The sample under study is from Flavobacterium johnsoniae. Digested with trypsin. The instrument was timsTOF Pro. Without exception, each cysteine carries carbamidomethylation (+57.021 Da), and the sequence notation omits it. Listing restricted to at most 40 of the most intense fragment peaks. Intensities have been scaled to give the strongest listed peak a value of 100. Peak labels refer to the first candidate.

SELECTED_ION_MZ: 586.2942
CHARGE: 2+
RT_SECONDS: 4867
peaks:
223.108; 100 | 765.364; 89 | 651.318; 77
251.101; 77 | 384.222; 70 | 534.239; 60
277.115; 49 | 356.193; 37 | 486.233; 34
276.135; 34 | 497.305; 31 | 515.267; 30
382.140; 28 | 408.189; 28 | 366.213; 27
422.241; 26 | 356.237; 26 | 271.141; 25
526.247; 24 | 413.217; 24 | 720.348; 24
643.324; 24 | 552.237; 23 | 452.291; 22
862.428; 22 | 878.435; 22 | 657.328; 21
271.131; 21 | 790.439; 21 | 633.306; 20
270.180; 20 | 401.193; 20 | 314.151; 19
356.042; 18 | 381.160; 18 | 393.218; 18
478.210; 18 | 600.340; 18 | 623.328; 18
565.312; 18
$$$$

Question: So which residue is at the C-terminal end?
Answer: F = phenylalanine.

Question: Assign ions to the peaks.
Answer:
223.108: a2
251.101: b2
270.180: int. LGV
277.115: y2-NH3
382.140: b3
384.222: int. LGVN
408.189: int. YML
534.239: b5-H2O
633.306: b6-H2O
651.318: b6
790.439: y7
878.435: b8

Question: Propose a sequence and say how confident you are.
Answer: SYMLGVNLQF
Certainty: almost certain, 99%

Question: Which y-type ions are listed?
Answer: y7.

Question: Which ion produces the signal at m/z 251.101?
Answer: For m/z 251.101, the assignment is b2: the first 2 residues (SY), charge 1+.

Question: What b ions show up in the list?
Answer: b2, b3, b6 and b8.

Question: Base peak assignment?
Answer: The ion a2 accounts for m/z 223.108: the first 2 residues (SY), charge 1+, minus CO.